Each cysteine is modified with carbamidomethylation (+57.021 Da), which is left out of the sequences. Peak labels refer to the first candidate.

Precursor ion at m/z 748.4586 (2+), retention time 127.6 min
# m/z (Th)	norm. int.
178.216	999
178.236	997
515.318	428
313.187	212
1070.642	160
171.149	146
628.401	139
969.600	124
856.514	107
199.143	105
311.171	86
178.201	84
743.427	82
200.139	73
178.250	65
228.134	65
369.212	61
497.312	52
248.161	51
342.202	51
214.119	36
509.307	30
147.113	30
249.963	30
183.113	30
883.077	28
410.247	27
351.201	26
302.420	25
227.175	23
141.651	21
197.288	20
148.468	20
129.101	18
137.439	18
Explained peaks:
147.113  y1 +K
248.161  y2 +T
515.318  y5 +PGL
628.401  y6 +L
743.427  y7 +D
856.514  y8 +I
969.600  y9 +L
1070.642  y10 +T
199.143  b2 +VV
313.187  b3 +N
129.101  y1-H2O
497.312  y5-H2O
509.307  b5-H2O
171.149  a2
342.202  LID internal
369.212  PGLT internal
Candidate: VVNLTLIDLPGLTK (confidence 0.99)
Monoisotopic mass: 1494.9021 Da | Error: +0.3 ppm | Matched intensity: 40% | Precursor neutral mass: 1494.903 Da

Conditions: organism=Arabidopsis thaliana. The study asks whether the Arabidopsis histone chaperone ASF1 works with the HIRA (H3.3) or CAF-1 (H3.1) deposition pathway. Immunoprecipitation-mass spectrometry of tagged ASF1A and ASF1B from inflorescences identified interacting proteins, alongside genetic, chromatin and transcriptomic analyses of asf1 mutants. Experimental condition: strain: Col-0; method: IP-MS, 140 min gradient, Orbitrap. Protein cleavage by trypsin. For these spectra the fragmentation method was HCD.